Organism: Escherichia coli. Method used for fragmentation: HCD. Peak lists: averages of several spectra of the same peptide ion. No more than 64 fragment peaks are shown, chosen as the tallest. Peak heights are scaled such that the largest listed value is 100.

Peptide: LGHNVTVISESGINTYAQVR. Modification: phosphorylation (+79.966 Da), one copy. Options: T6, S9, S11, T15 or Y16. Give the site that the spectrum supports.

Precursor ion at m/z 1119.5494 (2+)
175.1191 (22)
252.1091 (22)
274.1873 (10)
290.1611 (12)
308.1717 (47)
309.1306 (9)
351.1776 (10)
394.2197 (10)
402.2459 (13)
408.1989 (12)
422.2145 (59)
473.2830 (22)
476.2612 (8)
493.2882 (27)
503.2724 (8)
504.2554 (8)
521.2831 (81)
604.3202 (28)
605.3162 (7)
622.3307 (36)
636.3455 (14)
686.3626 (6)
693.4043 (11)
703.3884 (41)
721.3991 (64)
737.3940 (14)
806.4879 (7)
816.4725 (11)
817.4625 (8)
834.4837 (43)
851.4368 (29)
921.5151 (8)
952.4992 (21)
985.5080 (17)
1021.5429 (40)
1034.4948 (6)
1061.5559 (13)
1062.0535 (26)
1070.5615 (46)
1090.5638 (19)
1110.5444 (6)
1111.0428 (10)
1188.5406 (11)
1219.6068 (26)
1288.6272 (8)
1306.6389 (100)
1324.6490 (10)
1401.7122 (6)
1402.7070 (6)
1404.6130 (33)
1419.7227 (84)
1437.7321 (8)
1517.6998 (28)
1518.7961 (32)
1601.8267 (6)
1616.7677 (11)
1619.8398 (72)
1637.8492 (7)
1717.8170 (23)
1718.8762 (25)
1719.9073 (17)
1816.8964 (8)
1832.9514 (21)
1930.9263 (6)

The ion evidence from b9 at 921.5151 and y10 at 1188.5406 matches a modified S11 and not a modification on S9. S11, not T15, is consistent with y6 at 737.3940, y7 at 851.4368 and y9 at 1021.5429. Checked against b6 at 622.3307, b7 at 721.3991 and b8 at 834.4837: S11 fits, no fit for T6. The modification resides on S11; written in full, LGHNVTVISES(+79.97)GINTYAQVR.

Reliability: 99%
Explained peaks: 175.12 (y1 +R) | 274.19 (y2 +V) | 402.25 (y3 +Q) | 473.28 (y4 +A) | 636.35 (y5 +Y) | 737.39 (y6 +T) | 851.44 (y7 +N) | 1021.54 (y9 +GI) | 1188.54 (y10 +S(+79.97)) | 1404.61 (y12 +SE) | 1517.70 (y13 +I) | 1616.77 (y14 +V) | 1717.82 (y15 +T) | 1816.90 (y16 +V) | 1930.93 (y17 +N) | 1034.49 (y18²⁺ +H) | 308.17 (b3 +LGH) | 422.21 (b4 +N) | 521.28 (b5 +V) | 622.33 (b6 +T) | 721.40 (b7 +V) | 834.48 (b8 +I) | 921.52 (b9 +S) | 1090.56 (y10-H3PO4) | 1219.61 (y11-H3PO4) | 1306.64 (y12-H3PO4) | 1419.72 (y13-H3PO4) | 1518.80 (y14-H3PO4) | 1619.84 (y15-H3PO4) | 1832.95 (y17-H3PO4) | 985.51 (y18-H3PO4²⁺) | 290.16 (b3-H2O) | 503.27 (b5-H2O) | 504.26 (b5-NH3) | 604.32 (b6-H2O) | 703.39 (b7-H2O) | 816.47 (b8-H2O) | 817.46 (b8-NH3) | 394.22 (a4) | 493.29 (a5) | 693.40 (a7) | 806.49 (a8) | 1070.56 (prec-H3PO4²⁺) | 1110.54 (prec-H2O²⁺) | 1111.04 (prec-NH3²⁺) | 252.11 (HN internal) | 309.13 (GHN internal) | 351.18 (HNV internal) | 408.20 (GHNV internal) | 605.32 (b6-H2O+i)